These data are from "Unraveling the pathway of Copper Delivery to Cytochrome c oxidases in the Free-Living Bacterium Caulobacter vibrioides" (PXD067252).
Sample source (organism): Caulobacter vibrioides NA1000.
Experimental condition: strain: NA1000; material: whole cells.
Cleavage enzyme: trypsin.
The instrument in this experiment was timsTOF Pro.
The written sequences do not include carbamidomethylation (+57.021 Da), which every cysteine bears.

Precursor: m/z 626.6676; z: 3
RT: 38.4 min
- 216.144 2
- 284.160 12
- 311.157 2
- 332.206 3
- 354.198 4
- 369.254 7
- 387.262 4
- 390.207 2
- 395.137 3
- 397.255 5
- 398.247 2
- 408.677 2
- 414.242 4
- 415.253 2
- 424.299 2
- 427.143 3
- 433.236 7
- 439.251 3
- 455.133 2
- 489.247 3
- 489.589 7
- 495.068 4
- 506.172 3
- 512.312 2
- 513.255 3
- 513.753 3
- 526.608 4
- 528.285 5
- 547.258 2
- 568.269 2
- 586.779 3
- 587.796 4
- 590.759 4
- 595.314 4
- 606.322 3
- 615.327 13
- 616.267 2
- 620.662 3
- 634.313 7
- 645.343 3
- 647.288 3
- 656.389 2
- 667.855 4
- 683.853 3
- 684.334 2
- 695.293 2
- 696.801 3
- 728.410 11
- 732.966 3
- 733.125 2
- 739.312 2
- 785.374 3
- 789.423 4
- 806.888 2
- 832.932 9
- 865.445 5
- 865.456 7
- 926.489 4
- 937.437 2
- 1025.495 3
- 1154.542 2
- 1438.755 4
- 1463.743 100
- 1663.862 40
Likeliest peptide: TLSIPVIECHLSNPAAR, 0.65; else TLSLPVIECHLSNPAAR, 0.30
The I/L forms fit the peaks equally well.
Precursor neutral mass: 1876.981 Da
Peak annotations (first sequence): 414.242 is y4, 528.285 is y5, 615.327 is y6, 728.410 is y7, 865.456 is y8, 433.236 is y8^2, 1025.495 is y9, 513.255 is y9^2, 1154.542 is y10, 634.313 is y11^2, 683.853 is y12^2, 1463.743 is y13, 1663.862 is y15, 415.253 is b4, 512.312 is b5, 284.160 is b3-18, 387.262 is a4, 620.662 is prec-18^3, 427.143 is internal ECH, 513.753 is y9^2 M+1